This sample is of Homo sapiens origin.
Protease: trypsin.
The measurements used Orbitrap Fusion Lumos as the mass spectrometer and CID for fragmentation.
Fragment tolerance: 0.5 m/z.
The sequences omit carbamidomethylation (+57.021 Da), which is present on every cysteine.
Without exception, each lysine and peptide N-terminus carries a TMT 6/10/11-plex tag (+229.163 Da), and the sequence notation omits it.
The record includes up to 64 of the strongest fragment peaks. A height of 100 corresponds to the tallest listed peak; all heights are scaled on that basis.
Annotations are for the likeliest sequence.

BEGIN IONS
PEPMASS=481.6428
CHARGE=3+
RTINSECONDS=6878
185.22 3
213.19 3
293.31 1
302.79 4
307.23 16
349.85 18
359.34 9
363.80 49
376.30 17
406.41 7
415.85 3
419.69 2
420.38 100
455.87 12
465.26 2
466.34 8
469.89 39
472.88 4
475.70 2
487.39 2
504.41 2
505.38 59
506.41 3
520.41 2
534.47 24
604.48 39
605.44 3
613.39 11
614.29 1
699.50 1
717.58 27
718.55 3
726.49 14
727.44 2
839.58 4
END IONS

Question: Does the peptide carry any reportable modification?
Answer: The answer is no.

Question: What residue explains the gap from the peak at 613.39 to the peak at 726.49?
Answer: A gap of 113.10 fits leucine or isoleucine (L/I), residue mass 113.08.

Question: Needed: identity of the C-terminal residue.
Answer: Lysine, K.

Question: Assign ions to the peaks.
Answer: 302.79 is y3++ | 307.23 is b3++ | 359.34 is y4++ or y1-NH3 | 363.80 is b4++ | 376.30 is y1 | 415.85 is y5++ | 420.38 is b5++ | 466.34 is b2 | 469.89 is b6++ | 475.70 is parent-H2O+++ | 487.39 is y2-H2O | 505.38 is y2 | 506.41 is y2 iso1 | 534.47 is b7++ | 604.48 is y3 | 605.44 is y3 iso1 | 613.39 is b3 | 614.29 is b3 iso1 | 717.58 is y4 | 718.55 is y4 iso1 | 726.49 is b4 | 727.44 is b4 iso1 | 839.58 is b5

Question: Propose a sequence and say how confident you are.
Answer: VHFILVEK
Match probability: 99%
Competing matches: none close

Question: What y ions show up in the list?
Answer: y1, y2, y3, y4 and y5.

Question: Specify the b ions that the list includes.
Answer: b2, b3, b4, b5, b6 and b7.